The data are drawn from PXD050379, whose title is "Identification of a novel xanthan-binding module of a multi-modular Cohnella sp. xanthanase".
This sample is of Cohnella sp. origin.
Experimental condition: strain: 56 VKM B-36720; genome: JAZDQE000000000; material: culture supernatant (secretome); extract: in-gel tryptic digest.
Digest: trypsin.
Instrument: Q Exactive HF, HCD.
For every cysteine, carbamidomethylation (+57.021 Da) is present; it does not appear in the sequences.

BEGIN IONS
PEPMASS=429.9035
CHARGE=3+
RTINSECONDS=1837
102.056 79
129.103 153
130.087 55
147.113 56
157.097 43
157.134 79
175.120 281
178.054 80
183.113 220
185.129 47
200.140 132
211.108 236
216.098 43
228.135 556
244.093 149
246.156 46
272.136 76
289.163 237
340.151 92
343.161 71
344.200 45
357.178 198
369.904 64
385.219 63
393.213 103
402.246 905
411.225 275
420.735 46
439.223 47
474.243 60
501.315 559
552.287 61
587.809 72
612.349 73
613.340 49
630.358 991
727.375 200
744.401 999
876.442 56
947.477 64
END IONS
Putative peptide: IAGVADETEVRK [high]
Elemental formula: C54H94N16O20 | Calculated monoisotopic mass: 1286.6830 Da | Explained intensity: 32% | Cleavages seen: 5 of 11 | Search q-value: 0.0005 | Protein match: Protein translocase subunit SecD (secD, A0ABT6TDK3)
Identified fragments: {"102.056": "imm. E", "129.103": "y(1)-18", "130.087": "y(1)-17", "147.113": "y(1)", "157.134": "a(2)", "185.129": "b(2)", "228.135": "int AGV", "343.161": "int GVAD", "385.219": "int EVR", "474.243": "y(8)^2+", "552.287": "y(10)^2+", "587.809": "y(11)^2+", "744.401": "y(6)-17", "876.442": "y(7)", "947.477": "y(8)"}